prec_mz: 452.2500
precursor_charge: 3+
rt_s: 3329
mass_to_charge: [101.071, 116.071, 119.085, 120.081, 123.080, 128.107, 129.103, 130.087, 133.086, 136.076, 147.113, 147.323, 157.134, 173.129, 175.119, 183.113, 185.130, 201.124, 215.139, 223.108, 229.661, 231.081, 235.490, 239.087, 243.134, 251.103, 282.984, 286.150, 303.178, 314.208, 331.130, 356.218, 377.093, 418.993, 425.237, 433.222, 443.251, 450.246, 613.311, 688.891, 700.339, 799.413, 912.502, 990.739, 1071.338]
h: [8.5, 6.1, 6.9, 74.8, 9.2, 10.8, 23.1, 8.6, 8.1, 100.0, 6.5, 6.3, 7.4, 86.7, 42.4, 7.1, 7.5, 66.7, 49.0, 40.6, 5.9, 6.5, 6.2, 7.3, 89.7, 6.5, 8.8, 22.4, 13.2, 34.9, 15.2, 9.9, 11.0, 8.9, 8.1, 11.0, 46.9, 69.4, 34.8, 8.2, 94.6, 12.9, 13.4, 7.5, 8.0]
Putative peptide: SIIEIVSYFQR
P(correct): 99%
Formula: C63H99N15O18
Theoretical neutral mass: 1353.7293 Da
Precursor error: -0.8 ppm
Matched intensity: 83%
Bond coverage: 9 of 10
Source protein: EF-hand calcium-binding domain-containing protein 3 (EFCAB3, Q8N7B9)
Species: Homo sapiens
Fragment ions:
  175.119 y1
  303.178 y2
  450.246 y3
  613.311 y4
  700.339 y5
  799.413 y6
  912.502 y7
  201.124 b2
  314.208 b3
  443.251 b4
  286.150 y2-NH3
  433.222 y3-NH3
  183.113 b2-H2O
  425.237 b4-H2O
  173.129 a2
  215.139 int IE-CO
  223.108 int SY-CO
  243.134 int IE
  251.103 int SY
  356.218 int IIE
  101.071 Q immonium
  120.081 F immonium
  136.076 Y immonium

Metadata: The sample originates from Homo sapiens. Recorded for this sample: material: ejaculated spermatozoa. The enzyme used for digestion was trypsin. MS/MS fragmentation: HCD.